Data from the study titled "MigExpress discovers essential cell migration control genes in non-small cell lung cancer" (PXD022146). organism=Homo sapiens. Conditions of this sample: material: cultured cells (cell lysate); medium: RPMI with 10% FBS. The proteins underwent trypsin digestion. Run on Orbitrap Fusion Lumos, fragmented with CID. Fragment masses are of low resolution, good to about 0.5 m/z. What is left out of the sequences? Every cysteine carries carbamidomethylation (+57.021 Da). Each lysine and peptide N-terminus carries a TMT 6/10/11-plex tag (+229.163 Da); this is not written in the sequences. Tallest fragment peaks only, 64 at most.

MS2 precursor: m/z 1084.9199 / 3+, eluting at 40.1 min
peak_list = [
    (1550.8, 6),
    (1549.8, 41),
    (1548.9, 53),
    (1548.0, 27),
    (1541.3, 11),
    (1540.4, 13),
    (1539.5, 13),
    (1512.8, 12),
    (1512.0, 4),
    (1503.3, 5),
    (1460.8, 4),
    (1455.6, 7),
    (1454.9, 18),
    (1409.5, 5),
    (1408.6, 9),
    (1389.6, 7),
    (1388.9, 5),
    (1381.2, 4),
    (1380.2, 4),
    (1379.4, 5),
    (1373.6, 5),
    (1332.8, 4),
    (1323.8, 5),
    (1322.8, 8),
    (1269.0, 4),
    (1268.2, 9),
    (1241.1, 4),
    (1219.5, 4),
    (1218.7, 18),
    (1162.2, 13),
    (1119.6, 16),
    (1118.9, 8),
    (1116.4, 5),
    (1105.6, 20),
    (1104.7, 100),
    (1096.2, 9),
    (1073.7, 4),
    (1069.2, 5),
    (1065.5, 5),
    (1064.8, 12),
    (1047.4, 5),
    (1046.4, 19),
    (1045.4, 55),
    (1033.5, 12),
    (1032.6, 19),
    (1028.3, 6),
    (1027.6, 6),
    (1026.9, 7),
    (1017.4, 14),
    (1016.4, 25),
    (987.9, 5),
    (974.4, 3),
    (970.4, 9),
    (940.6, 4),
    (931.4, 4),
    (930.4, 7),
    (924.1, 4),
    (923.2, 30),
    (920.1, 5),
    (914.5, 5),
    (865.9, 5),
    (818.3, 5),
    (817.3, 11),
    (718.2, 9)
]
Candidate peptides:
* DMNQVLDAYENKKPFYLYTGR, 99%
Formula: C140[13C]12H233N32[15N]3O41S
Monoisotopic mass: 3251.7258 Da
Precursor error: +3.7 ppm
Matched intensity: 54%
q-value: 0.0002
Protein's organism: Homo sapiens
Order not shown by the fragments: M2-Q4, Y9-E10, P14-F15, T19-R21
Fragment assignments:
* 718.2 = b4
* 817.3 = b5
* 818.3 = b5 isotope
* 865.9 = y10^2+
* 923.2 = y11^2+
* 930.4 = b6
* 931.4 = b6 isotope
* 940.6 = b12^2+
* 970.4 = y20^3+
* 1016.4 = y8
* 1017.4 = y8 isotope
* 1045.4 = b7
* 1046.4 = b7 isotope
* 1069.2 = y13^2+
* 1104.7 = y14^2+
* 1116.4 = b8
* 1119.6 = b13^2+
* 1162.2 = y15^2+
* 1218.7 = y16^2+
* 1241.1 = b15^2+
* 1268.2 = y17^2+
* 1322.8 = b16^2+
* 1373.6 = y9
* 1379.4 = b17^2+
* 1408.6 = b10
* 1409.5 = b10 isotope
* 1454.9 = y20^2+
* 1460.8 = b18^2+